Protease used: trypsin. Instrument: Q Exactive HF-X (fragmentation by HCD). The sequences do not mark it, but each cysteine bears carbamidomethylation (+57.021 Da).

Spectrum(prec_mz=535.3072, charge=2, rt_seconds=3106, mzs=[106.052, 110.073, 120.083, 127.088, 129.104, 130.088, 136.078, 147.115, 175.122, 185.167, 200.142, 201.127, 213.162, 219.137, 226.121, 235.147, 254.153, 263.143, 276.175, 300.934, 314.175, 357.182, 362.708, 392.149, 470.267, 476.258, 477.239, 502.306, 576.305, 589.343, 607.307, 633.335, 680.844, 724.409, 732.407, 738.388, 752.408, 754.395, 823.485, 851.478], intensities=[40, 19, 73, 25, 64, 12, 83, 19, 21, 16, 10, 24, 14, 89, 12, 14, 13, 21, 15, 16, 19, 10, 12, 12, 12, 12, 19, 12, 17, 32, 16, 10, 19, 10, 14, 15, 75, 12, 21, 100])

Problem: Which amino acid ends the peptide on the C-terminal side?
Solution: Serine, i.e. S.

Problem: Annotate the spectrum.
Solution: {"y1 +S": 106.052, "y2 +L": 219.137, "b2 +FK": 276.175, "b4 +AE": 476.258, "b5 +I": 589.343, "b6 +Y": 752.408, "b7 +V": 851.478, "y2-18": 201.127, "a6": 724.409, "a7": 823.485, "internal VL-28": 185.167, "internal KA": 200.142, "internal VL": 213.162, "internal YV-28": 235.147, "internal YV": 263.143, "internal AEI": 314.175, "internal AEIY": 477.239, "imm. F": 120.083, "imm. Y": 136.078}

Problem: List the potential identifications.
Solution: FKAEIYVLS
Reliability: 99%
Other contenders: none in contention

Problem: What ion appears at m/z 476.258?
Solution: That peak, m/z 476.258, is b4: the first 4 residues (FKAE), charge 1+.

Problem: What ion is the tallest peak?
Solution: That's b7 at m/z 851.478, in other words the first 7 residues (FKAEIYV), charge 1+.

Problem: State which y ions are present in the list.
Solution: y1 and y2.